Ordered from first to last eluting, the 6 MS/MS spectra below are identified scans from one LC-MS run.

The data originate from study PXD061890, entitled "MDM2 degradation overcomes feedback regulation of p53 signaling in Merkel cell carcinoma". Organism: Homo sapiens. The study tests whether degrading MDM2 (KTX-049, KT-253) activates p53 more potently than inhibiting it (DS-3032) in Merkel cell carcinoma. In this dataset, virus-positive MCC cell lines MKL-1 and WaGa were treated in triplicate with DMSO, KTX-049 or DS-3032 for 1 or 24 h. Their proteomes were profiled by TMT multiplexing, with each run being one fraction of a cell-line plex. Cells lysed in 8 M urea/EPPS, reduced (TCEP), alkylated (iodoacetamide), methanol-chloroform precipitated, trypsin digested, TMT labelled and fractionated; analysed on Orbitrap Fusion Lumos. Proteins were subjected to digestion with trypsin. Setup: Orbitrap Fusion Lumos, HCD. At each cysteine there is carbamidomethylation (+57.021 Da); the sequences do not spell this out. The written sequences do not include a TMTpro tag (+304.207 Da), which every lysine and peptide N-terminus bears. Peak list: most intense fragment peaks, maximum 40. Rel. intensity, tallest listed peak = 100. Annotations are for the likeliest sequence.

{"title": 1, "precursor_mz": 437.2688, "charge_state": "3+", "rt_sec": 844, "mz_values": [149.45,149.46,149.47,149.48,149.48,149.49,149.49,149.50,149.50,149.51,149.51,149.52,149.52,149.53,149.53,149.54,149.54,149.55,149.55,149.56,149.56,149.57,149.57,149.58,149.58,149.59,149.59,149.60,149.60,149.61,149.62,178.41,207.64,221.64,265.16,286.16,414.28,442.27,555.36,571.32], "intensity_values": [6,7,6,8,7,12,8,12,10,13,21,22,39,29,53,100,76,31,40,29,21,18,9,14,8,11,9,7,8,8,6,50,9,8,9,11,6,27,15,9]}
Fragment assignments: 442.27 is b1; 555.36 is y5; 286.16 is b2++; 571.32 is b2; 221.64 is b1++; 414.28 is a1
Proposed sequence: HEIAPGIIR
Confidence: fairly high, 85%

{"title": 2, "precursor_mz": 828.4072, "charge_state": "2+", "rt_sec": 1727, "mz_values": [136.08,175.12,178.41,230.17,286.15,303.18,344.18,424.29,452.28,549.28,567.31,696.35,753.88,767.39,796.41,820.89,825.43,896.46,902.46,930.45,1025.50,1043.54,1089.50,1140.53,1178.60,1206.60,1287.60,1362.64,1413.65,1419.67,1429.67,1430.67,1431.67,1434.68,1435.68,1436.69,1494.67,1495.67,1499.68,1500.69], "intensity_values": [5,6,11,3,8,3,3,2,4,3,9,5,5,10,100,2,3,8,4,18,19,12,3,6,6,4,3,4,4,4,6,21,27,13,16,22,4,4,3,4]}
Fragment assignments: 796.41 is parent-CH4SO++; 1025.50 is y8-CH4SO; 930.45 is b5; 1043.54 is b6; 767.39 is b4; 567.31 is b2; 286.15 is y2-NH3; 896.46 is y7-CH4SO; 175.12 is y1; 1178.60 is a7; 1140.53 is y9-CH4SO; 696.35 is b3; 136.08 is imm Y; 902.46 is a5; 452.28 is b1; 1206.60 is b7; 1089.50 is y8; 825.43 is y6-CH4SO; 549.28 is y4-CH4SO; 303.18 is y2; 424.29 is a1
Proposed sequence: FDEAYIYM[+15.9949]QR
Confidence: high, 99%

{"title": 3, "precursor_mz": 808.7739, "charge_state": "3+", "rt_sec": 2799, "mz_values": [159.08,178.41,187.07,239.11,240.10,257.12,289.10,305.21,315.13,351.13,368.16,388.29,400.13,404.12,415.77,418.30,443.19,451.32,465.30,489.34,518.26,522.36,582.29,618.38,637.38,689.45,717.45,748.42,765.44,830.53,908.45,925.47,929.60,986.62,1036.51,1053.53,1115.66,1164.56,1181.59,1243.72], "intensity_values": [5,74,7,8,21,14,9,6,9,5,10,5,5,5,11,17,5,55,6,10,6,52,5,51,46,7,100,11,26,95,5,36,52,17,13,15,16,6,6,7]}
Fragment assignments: 717.45 is b4; 830.53 is b5; 451.32 is y1; 929.60 is b6; 522.36 is y2; 618.38 is b3; 637.38 is y3; 925.47 is y5; 765.44 is y4; 418.30 is b1; 986.62 is b7; 1115.66 is b8; 1053.53 is y6; 257.12 is int(QQ); 1036.51 is y6-NH3; 748.42 is y4-NH3; 489.34 is b2; 289.10 is int(QC); 315.13 is int(GEQ); 1243.72 is b9; 689.45 is a4; 187.07 is int(GE); 305.21 is cleaved tag; 518.26 is y6-H2O++; 1181.59 is y7; 1164.56 is y7-NH3; 908.45 is y5-NH3; 443.19 is int(GEQQ); 582.29 is y7-H2O++; 404.12 is int(CQD); 159.08 is int(GE-CO)
Proposed sequence: LAEVLVGEQQQCQDAK
Confidence: high, 99%

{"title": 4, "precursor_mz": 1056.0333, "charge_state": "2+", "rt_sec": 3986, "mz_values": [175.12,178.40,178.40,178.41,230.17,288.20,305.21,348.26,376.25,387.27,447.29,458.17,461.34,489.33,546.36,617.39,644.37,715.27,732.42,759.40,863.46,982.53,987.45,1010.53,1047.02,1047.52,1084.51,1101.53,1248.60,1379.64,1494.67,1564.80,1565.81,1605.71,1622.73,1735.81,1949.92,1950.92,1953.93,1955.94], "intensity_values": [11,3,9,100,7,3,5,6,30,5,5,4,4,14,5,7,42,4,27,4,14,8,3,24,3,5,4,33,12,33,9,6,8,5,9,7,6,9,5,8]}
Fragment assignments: 644.37 is y5; 1101.53 is y9; 1379.64 is y11; 376.25 is b1; 732.42 is b4; 1010.53 is b6; 863.46 is b5; 489.33 is b2; 1248.60 is y10; 175.12 is y1; 1494.67 is y12; 1622.73 is y13; 982.53 is a6; 617.39 is b3; 1735.81 is y14; 348.26 is a1; 305.21 is cleaved tag; 1047.52 is parent-NH3++; 1605.71 is y13-NH3; 387.27 is y3; 458.17 is int(PNMD); 715.27 is int(PNMDQE); 461.34 is a2; 1084.51 is y9-NH3; 759.40 is y6; 1047.02 is parent-H2O++; 288.20 is y2; 987.45 is y8-NH3
Proposed sequence: AIQDMFPNMDQEVIR
Confidence: high, 99%

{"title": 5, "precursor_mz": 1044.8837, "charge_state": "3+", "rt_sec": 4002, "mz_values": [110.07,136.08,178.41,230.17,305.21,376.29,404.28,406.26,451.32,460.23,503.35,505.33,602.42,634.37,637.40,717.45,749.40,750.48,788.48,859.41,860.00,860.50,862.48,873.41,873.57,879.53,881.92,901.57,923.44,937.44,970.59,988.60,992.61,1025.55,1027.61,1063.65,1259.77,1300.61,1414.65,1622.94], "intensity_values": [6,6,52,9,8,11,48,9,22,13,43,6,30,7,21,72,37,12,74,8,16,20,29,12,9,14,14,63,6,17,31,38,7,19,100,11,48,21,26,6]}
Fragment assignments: 1259.77 is y8; 749.40 is b4; 862.48 is b5; 1414.65 is b9; 451.32 is y1; 1300.61 is b8; 637.40 is y2; 860.50 is y12++ isotope; 1025.55 is b6; 937.44 is b13++; 860.00 is y12++; 879.53 is y4; 460.23 is int(PPHQ); 750.48 is y3; 873.41 is b12++; 1063.65 is y6; 406.26 is b1; 305.21 is cleaved tag; 634.37 is b3; 992.61 is y5; 136.08 is imm Y; 505.33 is b2; 110.07 is imm H
Proposed sequence: TVEDIYCDNPPHQPVAIELWK
Confidence: high, 99%

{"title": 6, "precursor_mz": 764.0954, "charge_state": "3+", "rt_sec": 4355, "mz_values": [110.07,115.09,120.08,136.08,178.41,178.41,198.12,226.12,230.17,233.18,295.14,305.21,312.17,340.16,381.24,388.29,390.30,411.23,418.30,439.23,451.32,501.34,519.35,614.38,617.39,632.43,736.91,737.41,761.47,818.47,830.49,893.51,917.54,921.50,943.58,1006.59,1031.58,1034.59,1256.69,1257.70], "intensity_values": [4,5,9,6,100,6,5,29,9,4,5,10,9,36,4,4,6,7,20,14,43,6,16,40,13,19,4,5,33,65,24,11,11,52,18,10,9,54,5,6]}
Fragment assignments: 818.47 is y4; 1034.59 is b6; 921.50 is b5; 451.32 is y1; 614.38 is y2; 340.16 is int(PQN); 761.47 is b4; 226.12 is int(PQ); 418.30 is b1; 632.43 is b3; 519.35 is b2; 439.23 is int(PQNV); 893.51 is a5; 917.54 is y5; 1006.59 is a6; 305.21 is cleaved tag; 1031.58 is y6; 120.08 is imm F; 136.08 is imm Y; 390.30 is a1; 501.34 is b2-H2O; 1257.70 is y8 isotope; 198.12 is int(PQ-CO); 1256.69 is y8
Proposed sequence: ITLECLPQNVGFYK
Confidence: high, 99%